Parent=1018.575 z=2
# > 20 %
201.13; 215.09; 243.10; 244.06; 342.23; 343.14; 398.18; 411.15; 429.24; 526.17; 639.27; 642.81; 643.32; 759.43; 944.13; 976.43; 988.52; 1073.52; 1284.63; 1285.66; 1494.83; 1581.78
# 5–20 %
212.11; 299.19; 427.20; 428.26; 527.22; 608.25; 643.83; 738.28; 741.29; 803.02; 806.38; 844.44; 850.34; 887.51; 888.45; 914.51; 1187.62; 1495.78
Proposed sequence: LEVISPLPNWQITTSLPK (0.99)
Explained intensity: 47%; Cleavages seen: 10 of 17; Observed mass: 2035.135 Da; Order not fixed by the main ion series: L1-E2, I12-K18
Peak annotations: 215.09 -> a2 | 243.10 -> b2 | 342.23 -> b3 | 427.20 -> a4 or y4-NH3 | 639.27 -> b6 | 642.81 -> y11^2 | 759.43 -> y7 | 887.51 -> y8 | 1073.52 -> y9 | 1187.62 -> y10 | 1284.63 -> y11 | 1285.66 -> y11 13C | 1494.83 -> y13 | 1495.78 -> y13 13C | 1581.78 -> y14

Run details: The analysed material came from Trichodesmium erythraeum IMS101. Experimental condition: strain: IMS101. The proteins underwent trypsin digestion. Run on Orbitrap Fusion. The fragment scans are low resolution (about ±0.5 m/z).